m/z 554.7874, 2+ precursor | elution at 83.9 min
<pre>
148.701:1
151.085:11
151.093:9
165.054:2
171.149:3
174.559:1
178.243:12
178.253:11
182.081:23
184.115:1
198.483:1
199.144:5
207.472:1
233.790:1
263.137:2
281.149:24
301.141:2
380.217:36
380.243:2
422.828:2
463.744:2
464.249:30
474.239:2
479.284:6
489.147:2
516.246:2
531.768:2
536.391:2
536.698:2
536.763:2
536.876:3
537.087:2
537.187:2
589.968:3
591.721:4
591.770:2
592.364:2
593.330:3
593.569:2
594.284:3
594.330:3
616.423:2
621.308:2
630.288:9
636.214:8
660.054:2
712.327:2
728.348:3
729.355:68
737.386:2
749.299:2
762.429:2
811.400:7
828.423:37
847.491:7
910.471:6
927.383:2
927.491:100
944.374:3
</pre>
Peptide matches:
1) WTDINVVVY (prob. 99%)
PTMs: none; Chemical formula: C53H77N11O15; Calculated monoisotopic mass: 1107.5601 Da; Precursor mass error: +0.2 ppm; Intensity explained: 67%; Cleavages seen: 5 of 8; Measured neutral mass: 1107.560 Da; Order taken from the database: W1-I4
Fragment annotation:
<pre>
148.701:1 [?]
151.085:11 [?]
151.093:9 [?]
165.054:2 [?]
171.149:3 [VV-28 internal]
174.559:1 [?]
178.243:12 [?]
178.253:11 [?]
182.081:23 [y1]
184.115:1 [?]
198.483:1 [?]
199.144:5 [VV internal]
207.472:1 [?]
233.790:1 [?]
263.137:2 [y2-18]
281.149:24 [y2]
301.141:2 [?]
380.217:36 [y3]
380.243:2 [?]
422.828:2 [?]
463.744:2 [?]
464.249:30 [?]
474.239:2 [?]
479.284:6 [y4]
489.147:2 [?]
516.246:2 [b4]
531.768:2 [?]
536.391:2 [?]
536.698:2 [?]
536.763:2 [?]
536.876:3 [?]
537.087:2 [?]
537.187:2 [?]
589.968:3 [?]
591.721:4 [?]
591.770:2 [?]
592.364:2 [?]
593.330:3 [y5]
593.569:2 [?]
594.284:3 [?]
594.330:3 [?]
616.423:2 [?]
621.308:2 [?]
630.288:9 [b5]
636.214:8 [?]
660.054:2 [?]
712.327:2 [b6-17]
728.348:3 [?]
729.355:68 [b6]
737.386:2 [?]
749.299:2 [?]
762.429:2 [?]
811.400:7 [b7-17]
828.423:37 [b7]
847.491:7 [?]
910.471:6 [b8-17]
927.383:2 [?]
927.491:100 [b8]
944.374:3 [?]
</pre>

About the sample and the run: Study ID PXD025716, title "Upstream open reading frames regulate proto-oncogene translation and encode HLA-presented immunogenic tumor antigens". Taxon: Homo sapiens. Sample details: material: CD34-enriched hematopoietic progenitor cells from mobilized blood; clinical group: benign (no hematological malignancy); extract: HLA class I peptides (W6/32 immunoaffinity); method: nano-LC-MS/MS, Orbitrap Fusion Lumos, CID, positive. The workflow contained no protease digestion step. Fragmentation = CID.